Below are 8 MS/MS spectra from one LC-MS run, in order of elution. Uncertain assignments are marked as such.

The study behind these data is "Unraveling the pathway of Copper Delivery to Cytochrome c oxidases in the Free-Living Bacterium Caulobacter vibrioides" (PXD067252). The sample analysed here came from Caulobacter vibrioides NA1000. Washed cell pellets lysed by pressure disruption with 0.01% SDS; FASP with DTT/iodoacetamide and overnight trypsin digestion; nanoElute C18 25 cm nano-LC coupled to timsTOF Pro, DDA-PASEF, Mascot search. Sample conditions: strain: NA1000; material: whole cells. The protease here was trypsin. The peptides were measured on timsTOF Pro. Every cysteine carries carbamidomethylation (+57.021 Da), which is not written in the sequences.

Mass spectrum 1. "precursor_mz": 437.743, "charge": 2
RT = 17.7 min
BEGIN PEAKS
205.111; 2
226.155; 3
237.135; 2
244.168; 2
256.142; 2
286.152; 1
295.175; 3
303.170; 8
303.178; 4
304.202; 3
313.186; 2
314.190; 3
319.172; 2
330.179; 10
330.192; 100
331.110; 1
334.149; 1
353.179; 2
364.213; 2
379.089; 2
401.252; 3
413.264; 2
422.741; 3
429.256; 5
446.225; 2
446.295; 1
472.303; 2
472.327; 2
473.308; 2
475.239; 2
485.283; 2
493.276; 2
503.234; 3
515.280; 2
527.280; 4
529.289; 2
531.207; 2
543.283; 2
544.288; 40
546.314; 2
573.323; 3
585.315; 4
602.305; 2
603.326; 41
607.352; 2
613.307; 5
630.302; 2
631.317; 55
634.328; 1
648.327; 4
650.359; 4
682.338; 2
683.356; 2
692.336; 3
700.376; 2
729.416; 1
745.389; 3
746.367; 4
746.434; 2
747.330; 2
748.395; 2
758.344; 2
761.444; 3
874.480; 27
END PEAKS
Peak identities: -
Match: not identified

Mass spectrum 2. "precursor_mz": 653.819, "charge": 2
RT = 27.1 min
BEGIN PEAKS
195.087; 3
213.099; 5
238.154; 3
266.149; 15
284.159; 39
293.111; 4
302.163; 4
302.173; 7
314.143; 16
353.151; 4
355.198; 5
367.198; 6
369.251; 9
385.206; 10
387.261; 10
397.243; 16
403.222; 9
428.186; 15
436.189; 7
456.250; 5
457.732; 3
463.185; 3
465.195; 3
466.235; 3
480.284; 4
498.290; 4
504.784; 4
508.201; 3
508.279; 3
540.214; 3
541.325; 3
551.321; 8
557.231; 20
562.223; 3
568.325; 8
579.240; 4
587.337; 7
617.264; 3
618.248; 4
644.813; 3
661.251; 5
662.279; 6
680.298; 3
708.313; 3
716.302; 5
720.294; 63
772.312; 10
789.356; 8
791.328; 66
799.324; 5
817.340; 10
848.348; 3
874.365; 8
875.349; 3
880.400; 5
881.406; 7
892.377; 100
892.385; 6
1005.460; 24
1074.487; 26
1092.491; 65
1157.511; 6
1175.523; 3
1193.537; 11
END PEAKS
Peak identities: y2 = 213.099, y3 = 314.143, y4 = 428.186, y5 = 557.231, y6 = 720.294, y7 = 791.328, y8 = 892.377, y9 = 1005.460, y10 = 1092.491, y11 = 1193.537, b3 = 302.173, b6 = 587.337, y2-18 = 195.087, y8-18 = 874.365, y8-17 = 875.349, y10-18 = 1074.487, y11-18 = 1175.523, b3-18 = 284.159, b4-18 = 397.243, b5-18 = 498.290, prec-18^2+ = 644.813, YE internal = 293.111, TAYE internal = 465.195, YENT internal = 508.201
Match: LTSITAYENTHG
Estimated probability: 99%
Molecular formula: C56H87N15O21
Cleavage: one end was not made by the enzyme
Order taken from the database: H11-G12

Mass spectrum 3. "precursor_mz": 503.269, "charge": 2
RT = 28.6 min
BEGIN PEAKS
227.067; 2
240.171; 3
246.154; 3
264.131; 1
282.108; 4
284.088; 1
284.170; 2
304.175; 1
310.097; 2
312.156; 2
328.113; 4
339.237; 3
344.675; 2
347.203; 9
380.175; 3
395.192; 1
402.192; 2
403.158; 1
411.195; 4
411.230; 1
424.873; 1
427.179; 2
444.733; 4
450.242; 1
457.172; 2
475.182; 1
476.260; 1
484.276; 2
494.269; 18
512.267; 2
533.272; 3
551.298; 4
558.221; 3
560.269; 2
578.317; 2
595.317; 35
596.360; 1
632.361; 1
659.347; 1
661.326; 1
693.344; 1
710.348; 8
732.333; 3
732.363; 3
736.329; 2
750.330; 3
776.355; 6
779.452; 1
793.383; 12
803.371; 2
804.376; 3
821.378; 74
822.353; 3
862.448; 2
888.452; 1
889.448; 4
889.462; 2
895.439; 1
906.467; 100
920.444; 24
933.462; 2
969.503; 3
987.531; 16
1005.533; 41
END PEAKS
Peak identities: y2 = 246.154, y3 = 347.203, y4 = 494.269, y5 = 595.317, y6 = 710.348, y7 = 793.383, y8 = 906.467, b4 = 411.230, b5 = 512.267, b6 = 659.347, y4-18 = 476.260, y7-17 = 776.355, y8-18 = 888.452, y8-17 = 889.448, y8-18^2+ = 444.733, a5 = 484.276, prec = 1005.533, LT[Dehydrated]D internal = 312.156
Match: VLT[Dehydrated]DTFTAR
Estimated probability: 90%
Molecular formula: C45H72N12O14
Order taken from the database: A8-R9

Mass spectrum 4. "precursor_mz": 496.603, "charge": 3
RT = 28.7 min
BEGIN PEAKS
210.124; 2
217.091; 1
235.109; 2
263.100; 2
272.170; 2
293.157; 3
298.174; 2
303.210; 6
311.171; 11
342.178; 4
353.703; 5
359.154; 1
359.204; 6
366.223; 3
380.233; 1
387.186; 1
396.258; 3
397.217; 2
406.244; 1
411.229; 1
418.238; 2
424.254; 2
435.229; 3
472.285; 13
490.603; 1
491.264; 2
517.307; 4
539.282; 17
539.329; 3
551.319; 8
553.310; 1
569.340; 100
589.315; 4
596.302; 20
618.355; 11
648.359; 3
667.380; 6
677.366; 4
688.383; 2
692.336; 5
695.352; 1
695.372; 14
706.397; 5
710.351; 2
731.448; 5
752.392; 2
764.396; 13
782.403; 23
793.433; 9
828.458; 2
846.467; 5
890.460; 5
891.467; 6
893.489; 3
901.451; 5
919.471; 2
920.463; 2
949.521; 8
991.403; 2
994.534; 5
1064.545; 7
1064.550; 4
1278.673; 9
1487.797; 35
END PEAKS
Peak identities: y2 = 272.170, y3 = 359.204, y4 = 472.285, y5 = 569.340, y6 = 706.397, y6^2+ = 353.703, y7 = 793.433, y7^2+ = 397.217, y9 = 949.521, y10 = 1064.550, y11^2+ = 589.315, b3 = 311.171, b4 = 424.254, b5 = 539.282, b6 = 596.302, b7 = 695.372, b8 = 782.403, b9 = 919.471, y3-17 = 342.178, y6-18 = 688.383, b2-18 = 210.124, b3-18 = 293.157, b4-18 = 406.244, b7-18 = 677.366, b8-18 = 764.396, b9-18 = 901.451, a4 = 396.258, a7 = 667.380, a9 = 891.467, prec-18^3+ = 490.603, prec = 1487.797, PLS internal = 298.174, DGVS internal = 359.154
Match: QVT[Dehydrated]IDGVSHPLSPR
Estimated probability: 75%

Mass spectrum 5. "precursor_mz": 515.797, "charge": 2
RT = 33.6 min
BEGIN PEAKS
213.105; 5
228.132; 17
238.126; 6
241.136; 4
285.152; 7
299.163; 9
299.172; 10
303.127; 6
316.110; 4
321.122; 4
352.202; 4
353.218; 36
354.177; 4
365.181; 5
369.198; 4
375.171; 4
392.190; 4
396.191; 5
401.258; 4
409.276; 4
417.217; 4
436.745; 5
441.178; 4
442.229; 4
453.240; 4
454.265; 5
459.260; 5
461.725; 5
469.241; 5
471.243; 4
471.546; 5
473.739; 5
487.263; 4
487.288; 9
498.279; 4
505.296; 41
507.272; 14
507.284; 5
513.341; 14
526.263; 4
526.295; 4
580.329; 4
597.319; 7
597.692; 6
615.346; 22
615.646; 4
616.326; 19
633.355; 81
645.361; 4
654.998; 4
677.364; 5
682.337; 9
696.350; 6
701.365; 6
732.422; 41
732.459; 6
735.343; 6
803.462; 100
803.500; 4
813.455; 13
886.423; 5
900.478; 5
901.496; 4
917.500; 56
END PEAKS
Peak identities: y5 = 505.296, y6 = 633.355, y7 = 732.422, y8 = 803.462, y9 = 917.500, y9^2+ = 459.260, b2 = 228.132, b3 = 299.172, b5 = 526.295, b8 = 813.455, y5-18 = 487.288, y6-18 = 615.346, y6-17 = 616.326, y9-17 = 900.478, prec-17^2+ = 507.284, QSS internal = 303.127
Match: INAVQSSLAK
Estimated probability: 99%
Molecular formula: C44H79N13O15
Cleavage: one end was not made by the enzyme
Order taken from the database: S6-L8, A9-K10

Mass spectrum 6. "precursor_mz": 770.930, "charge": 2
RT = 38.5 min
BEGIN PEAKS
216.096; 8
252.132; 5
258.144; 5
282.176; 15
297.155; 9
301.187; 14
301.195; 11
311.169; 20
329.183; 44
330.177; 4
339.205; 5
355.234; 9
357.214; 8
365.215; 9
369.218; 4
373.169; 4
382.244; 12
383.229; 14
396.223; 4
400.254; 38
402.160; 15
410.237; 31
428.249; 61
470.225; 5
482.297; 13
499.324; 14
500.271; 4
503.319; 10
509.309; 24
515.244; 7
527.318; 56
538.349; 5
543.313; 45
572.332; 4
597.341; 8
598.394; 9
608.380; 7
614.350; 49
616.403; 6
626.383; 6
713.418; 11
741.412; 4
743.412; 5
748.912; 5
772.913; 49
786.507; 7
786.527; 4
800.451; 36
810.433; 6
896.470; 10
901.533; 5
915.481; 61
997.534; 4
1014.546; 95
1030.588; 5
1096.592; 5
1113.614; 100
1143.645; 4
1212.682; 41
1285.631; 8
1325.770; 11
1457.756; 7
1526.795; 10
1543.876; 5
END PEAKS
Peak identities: y5 = 543.313, y6 = 614.350, y7 = 713.418, y8 = 800.451, y9 = 915.481, y10 = 1014.546, y11 = 1113.614, y12 = 1212.682, y13 = 1325.770, b3 = 216.096, b4 = 329.183, b5 = 428.249, b6 = 527.318, b7 = 626.383, b8 = 741.412, y11-17 = 1096.592, b4-18 = 311.169, b5-18 = 410.237, b6-18 = 509.309, b7-18 = 608.380, b9-18 = 810.433, a4 = 301.187, a5 = 400.254, a6 = 499.324, a7 = 598.394, GSL internal = 258.144, GSLV internal = 357.214, DSVA internal = 373.169
Match: AGSLVVVDSVALT[Dehydrated]EAK
Estimated probability: 90%
Molecular formula: C68H117N17O23
Order taken from the database: A1-S3, L12-K16

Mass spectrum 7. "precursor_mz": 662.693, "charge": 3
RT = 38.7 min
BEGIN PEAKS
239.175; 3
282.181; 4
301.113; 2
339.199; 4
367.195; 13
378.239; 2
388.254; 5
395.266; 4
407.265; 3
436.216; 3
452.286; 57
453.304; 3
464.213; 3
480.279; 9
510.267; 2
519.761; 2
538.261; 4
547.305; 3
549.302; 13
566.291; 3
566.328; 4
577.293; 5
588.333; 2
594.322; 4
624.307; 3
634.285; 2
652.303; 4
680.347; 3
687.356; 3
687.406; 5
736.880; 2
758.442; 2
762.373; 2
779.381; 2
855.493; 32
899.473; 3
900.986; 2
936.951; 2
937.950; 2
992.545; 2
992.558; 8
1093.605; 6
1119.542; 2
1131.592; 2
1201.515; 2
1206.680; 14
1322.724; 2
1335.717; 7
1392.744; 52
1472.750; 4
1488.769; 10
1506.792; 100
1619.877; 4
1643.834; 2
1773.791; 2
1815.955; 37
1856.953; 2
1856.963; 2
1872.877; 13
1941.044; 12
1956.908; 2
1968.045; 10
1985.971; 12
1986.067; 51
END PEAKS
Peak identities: y4 = 388.254, y6 = 588.333, y7 = 687.406, y8 = 758.442, y9 = 855.493, y10 = 992.558, y11 = 1093.605, y11^2+ = 547.305, y12 = 1206.680, y13 = 1335.717, y14 = 1392.744, y15 = 1506.792, y16 = 1619.877, y18 = 1815.955, b4 = 367.195, b5 = 480.279, b6 = 594.322, b11 = 1131.592, b11^2+ = 566.291, y15-18 = 1488.769, y18-18^2+ = 899.473, b6-17 = 577.293, b8-18 = 762.373, a4 = 339.199, a5 = 452.286, a6 = 566.328, prec = 1986.067, NGE internal = 301.113
Match: GLN[Ammonia-loss]VLNGELTHPAVAEALGK
Estimated probability: 70%

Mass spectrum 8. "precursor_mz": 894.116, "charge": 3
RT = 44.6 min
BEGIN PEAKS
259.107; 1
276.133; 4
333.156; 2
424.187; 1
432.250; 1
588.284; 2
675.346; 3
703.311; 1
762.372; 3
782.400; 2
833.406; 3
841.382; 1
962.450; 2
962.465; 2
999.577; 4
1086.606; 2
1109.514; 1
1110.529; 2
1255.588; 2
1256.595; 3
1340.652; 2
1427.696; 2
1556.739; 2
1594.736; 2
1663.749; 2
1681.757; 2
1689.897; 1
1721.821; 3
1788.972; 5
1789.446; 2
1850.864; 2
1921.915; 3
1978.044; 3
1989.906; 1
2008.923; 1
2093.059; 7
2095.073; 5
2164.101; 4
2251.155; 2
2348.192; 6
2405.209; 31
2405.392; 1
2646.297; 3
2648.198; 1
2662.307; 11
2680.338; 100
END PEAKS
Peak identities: y9 = 999.577, y10 = 1086.606, y18 = 1978.044, y19 = 2093.059, y20 = 2164.101, y21 = 2251.155, y22 = 2348.192, y23 = 2405.209, b2 = 276.133, b3 = 333.156, b6 = 588.284, b7 = 703.311, b15 = 1594.736, b16 = 1681.757, b16^2+ = 841.382, b2-17 = 259.107, b16-18 = 1663.749, prec = 2680.338
Match: FQGPSAN[Deamidated]GMPELHNLSPSISVLLDR
Estimated probability: 90%
Molecular formula: C117H186N32O38S
Order taken from the database: F1-Q2, G8-L15, P17-R25